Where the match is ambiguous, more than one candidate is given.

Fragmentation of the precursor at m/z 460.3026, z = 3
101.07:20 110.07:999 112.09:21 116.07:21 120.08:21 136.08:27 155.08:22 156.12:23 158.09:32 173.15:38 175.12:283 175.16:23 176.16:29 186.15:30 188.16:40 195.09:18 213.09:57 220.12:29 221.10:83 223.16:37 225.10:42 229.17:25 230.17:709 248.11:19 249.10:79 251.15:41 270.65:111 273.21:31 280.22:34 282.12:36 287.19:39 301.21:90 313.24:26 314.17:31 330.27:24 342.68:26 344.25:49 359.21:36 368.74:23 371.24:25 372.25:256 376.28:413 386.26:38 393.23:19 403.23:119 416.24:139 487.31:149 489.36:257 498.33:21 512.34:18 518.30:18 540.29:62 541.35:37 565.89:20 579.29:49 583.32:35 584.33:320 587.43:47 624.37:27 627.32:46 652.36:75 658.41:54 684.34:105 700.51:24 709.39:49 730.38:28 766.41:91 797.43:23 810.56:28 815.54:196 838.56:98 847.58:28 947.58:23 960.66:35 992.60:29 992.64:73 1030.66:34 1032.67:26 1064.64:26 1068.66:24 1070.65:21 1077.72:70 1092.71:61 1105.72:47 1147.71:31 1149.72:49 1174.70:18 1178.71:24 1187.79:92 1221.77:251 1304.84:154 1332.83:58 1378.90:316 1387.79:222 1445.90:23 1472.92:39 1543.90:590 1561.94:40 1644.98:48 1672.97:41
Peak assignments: {"R-17 immonium": 112.09, "y1-17": 158.09, "y1": 175.12, "cleaved tag": 230.17, "b1": 287.19, "y5": 541.35, "a4": 810.56, "b4": 838.56, "b6": 992.64, "a7": 1077.72, "y8": 1092.71, "b7": 1105.72, "parent": 1378.90}
What it could be:
* [TMT6plex]-GPPK[TMT6plex]PGLVR (strong)
Calculated monoisotopic mass: 1377.8862 Da
Matched intensity: 21%
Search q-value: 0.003
From protein: Transcriptional repressor p66-beta (GATAD2B, Q8WXI9)

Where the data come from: Taxon: Homo sapiens. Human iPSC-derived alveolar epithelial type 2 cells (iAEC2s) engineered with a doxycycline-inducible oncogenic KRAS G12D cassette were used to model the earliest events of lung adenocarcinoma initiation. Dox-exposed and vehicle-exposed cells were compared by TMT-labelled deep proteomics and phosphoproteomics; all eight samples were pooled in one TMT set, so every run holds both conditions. Experimental condition: strain: iPSC line with NKX2-1 GFP and SFTPC tdTomato reporters; material: iPSC-derived alveolar epithelial type 2 cells; genotype: doxycycline-inducible KRAS G12D in AAVS1; extract: whole proteome; tmt mix: doxycycline vs vehicle. The proteins had been digested by trypsin. Data were collected on Q Exactive HF-X. Processing: isotope clusters collapsed and converted to charge 1; other peaks left as measured.